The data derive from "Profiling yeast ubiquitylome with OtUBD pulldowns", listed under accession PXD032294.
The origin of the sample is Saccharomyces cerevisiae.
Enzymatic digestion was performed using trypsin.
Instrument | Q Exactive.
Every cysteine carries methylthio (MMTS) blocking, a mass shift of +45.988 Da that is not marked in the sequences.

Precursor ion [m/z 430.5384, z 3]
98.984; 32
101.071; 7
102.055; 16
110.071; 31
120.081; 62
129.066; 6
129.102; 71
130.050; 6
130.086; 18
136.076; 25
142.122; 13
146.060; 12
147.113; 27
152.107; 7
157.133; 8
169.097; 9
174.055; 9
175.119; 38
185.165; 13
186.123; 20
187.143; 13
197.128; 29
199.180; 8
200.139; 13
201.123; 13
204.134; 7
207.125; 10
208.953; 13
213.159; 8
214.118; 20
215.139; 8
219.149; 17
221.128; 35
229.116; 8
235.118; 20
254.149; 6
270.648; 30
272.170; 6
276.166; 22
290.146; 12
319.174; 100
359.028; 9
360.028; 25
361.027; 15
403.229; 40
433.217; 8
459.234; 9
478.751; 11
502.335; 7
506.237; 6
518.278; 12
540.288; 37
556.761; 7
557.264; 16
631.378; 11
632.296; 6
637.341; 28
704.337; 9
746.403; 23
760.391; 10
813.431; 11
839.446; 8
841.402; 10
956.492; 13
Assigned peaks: 147.113 -> y1 +K, 169.097 -> y2^2 +W[Trp->Kynurenin], 557.264 -> y4 +YG, 704.337 -> y5 +F, 841.402 -> y6 +H, 215.139 -> b2 +LT, 129.102 -> y1-H2O, 130.086 -> y1-NH3, 319.174 -> y2-H2O, 197.128 -> b2-H2O, 187.143 -> a2, 110.071 -> immonium H, 120.081 -> immonium F, 136.076 -> immonium Y
Top hit: LTSM[Oxidation]HFYGW[Trp->Kynurenin]K, 50%; else ITSM[Oxidation]HFYGW[Trp->Kynurenin]K, 25%; else something unlisted, 25%
These differ only by I and L, which have the same mass.
Precursor neutral mass: 1288.593 Da